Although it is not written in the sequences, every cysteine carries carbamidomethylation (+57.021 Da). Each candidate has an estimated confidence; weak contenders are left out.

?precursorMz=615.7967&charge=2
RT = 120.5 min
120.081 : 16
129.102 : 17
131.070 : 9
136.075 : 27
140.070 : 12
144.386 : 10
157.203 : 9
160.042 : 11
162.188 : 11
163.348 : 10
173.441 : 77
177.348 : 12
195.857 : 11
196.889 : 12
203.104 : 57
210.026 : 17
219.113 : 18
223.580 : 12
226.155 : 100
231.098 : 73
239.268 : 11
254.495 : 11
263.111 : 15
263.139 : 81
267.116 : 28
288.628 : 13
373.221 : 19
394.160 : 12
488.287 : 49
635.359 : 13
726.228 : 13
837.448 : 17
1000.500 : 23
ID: TEYMAFPKPF
Reliability: 0.99
Modifications: none
Calculated monoisotopic mass: 1229.5791 Da
Matched intensity: 59%
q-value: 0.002
From protein: Pericentriolar material 1 protein (Pcm1, Q9R0L6)
Protein's organism: Mus musculus
Neutral mass: 1229.579 Da
Residues whose order the peaks leave open: T1-E2, M4-A5, P7-K8, P9-F10
Marked peaks:
ion	m/z
imm. F	120.081
imm. Y	136.075
a2	203.104
int(AF)	219.113
int(PK)	226.155
b2	231.098
y2	263.139
y3-H2O	373.221
b3	394.160
y4	488.287
y5	635.359
y8	1000.500

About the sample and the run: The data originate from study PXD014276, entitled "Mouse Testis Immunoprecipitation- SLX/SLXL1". This sample is of Mus musculus origin. Recorded for this sample: material: testis lysate; treatment: SLX/SLXL1 antibody immunoprecipitation. Digestion of the proteins employed trypsin. These are HCD spectra.